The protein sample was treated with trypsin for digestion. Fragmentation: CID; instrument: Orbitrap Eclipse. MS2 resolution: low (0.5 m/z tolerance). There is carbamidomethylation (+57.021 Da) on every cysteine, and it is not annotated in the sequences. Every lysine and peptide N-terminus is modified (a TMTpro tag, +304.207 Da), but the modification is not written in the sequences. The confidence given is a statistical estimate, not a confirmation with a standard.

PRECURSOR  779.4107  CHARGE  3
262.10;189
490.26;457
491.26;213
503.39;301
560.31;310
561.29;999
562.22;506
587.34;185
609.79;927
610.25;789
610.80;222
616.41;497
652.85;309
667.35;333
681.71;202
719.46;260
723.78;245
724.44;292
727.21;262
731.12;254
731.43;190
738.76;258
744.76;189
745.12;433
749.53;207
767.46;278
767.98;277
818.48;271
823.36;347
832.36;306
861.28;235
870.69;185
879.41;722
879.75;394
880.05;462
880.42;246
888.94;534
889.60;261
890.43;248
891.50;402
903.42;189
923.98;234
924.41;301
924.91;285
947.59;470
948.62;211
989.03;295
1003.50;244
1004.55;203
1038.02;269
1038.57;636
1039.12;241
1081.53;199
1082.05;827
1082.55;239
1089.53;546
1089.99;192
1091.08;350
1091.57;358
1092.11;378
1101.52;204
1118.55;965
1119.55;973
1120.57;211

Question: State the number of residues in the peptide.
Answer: It has 19 residues.

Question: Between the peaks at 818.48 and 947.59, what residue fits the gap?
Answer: Taking the difference yields 129.11, in agreement with glutamate (E), residue mass 129.04.

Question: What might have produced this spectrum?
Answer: {"VVIDSEDGVDLDTIAEVSR": "very high, 99%"}

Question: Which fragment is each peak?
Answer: 262.10 [y_2] | 490.26 [y_4] | 503.39 [b_2] | 561.29 [y_5] | 610.25 [b_9 2+] | 616.41 [b_3] | 667.35 [b_10 2+] | 723.78 [b_11 2+] | 731.43 [b_4] | 818.48 [b_5] | 832.36 [b_13 2+] | 861.28 [y_16 2+] | 879.41 [b_14-H2O 2+] | 888.94 [b_14 2+] | 890.43 [y_8] | 924.41 [b_15 2+] | 947.59 [b_6] | 948.62 [b_6 iso1] | 1003.50 [y_9] | 1038.02 [b_17 2+] | 1082.05 [b_18 2+] | 1101.52 [b_8-H2O or y_10-NH3] | 1118.55 [y_10] | 1119.55 [b_8] | 1120.57 [b_8 iso1]

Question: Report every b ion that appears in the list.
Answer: b2, b3, b4, b5, b6, b8, b9, b10, b11, b13, b14, b15, b17 and b18.

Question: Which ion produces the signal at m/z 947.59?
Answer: It is b_6 at m/z 947.59: the first 6 residues (VVIDSE), charge 1+.